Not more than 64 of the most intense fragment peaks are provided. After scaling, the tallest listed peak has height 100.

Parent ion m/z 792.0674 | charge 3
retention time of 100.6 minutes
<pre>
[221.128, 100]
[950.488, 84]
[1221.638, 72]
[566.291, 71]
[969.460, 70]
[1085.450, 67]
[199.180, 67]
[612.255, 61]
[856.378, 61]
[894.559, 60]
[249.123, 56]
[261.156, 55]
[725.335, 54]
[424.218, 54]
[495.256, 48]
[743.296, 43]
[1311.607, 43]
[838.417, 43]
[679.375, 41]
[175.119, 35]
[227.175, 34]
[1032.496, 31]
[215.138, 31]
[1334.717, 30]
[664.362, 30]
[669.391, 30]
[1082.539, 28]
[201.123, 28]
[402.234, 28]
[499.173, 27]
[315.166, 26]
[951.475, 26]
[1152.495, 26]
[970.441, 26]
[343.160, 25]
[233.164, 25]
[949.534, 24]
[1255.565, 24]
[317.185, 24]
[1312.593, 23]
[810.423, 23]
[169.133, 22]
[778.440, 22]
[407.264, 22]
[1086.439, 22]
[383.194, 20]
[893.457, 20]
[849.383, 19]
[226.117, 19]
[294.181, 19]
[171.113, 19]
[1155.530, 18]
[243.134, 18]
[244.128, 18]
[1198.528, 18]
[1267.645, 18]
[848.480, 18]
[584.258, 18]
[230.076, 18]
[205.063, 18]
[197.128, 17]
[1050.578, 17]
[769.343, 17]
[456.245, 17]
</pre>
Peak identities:
- 199.180: a2
- 227.175: b2
- 244.128: y2-17
- 261.156: y2
- 315.166: int. LSN
- 343.160: int. IND
- 424.218: y3
- 456.245: int. INDL
- 495.256: y4
- 566.291: y5
- 679.375: y6
- 725.335: b6
- 778.440: y7
- 810.423: a7
- 838.417: b7
- 893.457: y8
- 950.488: y9
- 969.460: b8
- 1082.539: b9
- 1311.607: b11
Best match: LLSNC(+57.02)HLMINDLGN(+0.98)VIAAYNK (98%)
PTMs: carbamidomethylation on C5 and deamidation on N14; Theoretical neutral mass: 2373.1821 Da; Mass error: -0.7 ppm; Matched intensity: 39%; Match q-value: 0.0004; Protein match: Nitrilase and fragile histidine triad fusion protein NitFhit (g.22834, A0A1B6F7C5); Precursor neutral mass: 2373.180 Da

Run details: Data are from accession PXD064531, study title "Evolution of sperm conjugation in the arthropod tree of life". Recorded for this sample: organism: Cuerna striata; material: spermatostyles (pooled from several males); extract: SDS-PAGE gel slice, in-gel tryptic digest; fraction: gel slice 2. Digestion enzyme: trypsin. Measured on Orbitrap Fusion Lumos.